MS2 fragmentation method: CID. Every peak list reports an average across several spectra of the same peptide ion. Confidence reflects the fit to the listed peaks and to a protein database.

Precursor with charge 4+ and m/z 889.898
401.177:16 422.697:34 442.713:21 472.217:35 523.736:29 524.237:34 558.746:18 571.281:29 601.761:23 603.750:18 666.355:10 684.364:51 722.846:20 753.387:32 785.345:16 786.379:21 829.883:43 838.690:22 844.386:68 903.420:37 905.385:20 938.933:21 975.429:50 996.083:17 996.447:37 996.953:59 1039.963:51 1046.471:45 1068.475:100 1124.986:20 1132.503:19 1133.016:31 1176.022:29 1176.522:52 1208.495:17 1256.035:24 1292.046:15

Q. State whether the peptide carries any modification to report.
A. Yes. Mods: carbamidomethylation on C8 and carbamidomethylation on C11.

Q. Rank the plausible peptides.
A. TPAMAVLC[Carbamidomethyl]MAC[Carbamidomethyl]SQGSDAFSQSGLYSNHQDIGPR, 90% or PTAMAVLC[Carbamidomethyl]MAC[Carbamidomethyl]SQGSDAFSQSGLYSNHQDIGPR, 5%
The order of two neighbouring residues is in doubt.

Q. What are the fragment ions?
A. y14++ 786.379 | y15++ 829.883 | y16++ 903.420 | y17++ 938.933 | y18++ 996.447 | y19++ 1039.963 | y20++ 1068.475 | y21++ 1132.503 | y22++ 1176.022 | y23++ 1256.035 | y27+++ 996.083 | b4+ 401.177 | b5+ 472.217 | b6+ 571.281 | b7+ 684.364 | b8+ 844.386 | b9+ 975.429 | b10+ 1046.471 | b7-H2O+ 666.355 | y18++ isotope 996.953 | y21++ isotope 1133.016 | y22++ isotope 1176.522

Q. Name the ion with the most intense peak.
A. What appears at m/z 1068.475 is y20++, namely the last 20 residues (GSDAFSQSGLYSNHQDIGPR), charge 2+.

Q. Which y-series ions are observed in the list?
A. y14, y15, y16, y17, y18, y19, y20, y21, y22, y23 and y27.

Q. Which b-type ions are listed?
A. b4, b5, b6, b7, b8, b9 and b10.